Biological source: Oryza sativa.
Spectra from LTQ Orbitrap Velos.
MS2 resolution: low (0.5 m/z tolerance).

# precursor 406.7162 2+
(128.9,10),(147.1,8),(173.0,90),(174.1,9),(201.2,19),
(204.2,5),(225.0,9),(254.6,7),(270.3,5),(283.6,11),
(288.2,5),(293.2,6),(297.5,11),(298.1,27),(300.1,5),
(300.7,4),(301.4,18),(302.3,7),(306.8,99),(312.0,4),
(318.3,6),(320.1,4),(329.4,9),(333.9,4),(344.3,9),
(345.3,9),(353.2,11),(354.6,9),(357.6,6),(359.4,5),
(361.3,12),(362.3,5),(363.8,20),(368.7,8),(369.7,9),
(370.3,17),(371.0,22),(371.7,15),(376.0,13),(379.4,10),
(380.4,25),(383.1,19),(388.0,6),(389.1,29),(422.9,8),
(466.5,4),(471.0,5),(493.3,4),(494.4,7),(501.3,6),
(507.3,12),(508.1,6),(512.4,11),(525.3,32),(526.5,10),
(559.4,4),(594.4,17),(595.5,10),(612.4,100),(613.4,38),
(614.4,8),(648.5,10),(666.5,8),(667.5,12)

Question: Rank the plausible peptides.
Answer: TVKLS[+79.9663]GK
Confidence: 98%
Lower-ranked matches: nothing close

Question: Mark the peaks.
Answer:
612.4 → y5
306.8 → y5^2+
173.0 → a2
613.4 → y5 iso1
201.2 → b2
301.4 → a3
594.4 → y5-18
353.2 → y3-18
329.4 → b3
147.1 → y1
666.5 → b6
204.2 → y2

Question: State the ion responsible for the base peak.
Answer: That peak, m/z 612.4, is y5: the last 5 residues (KLSGK), charge 1+.

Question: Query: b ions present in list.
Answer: b2, b3 and b6.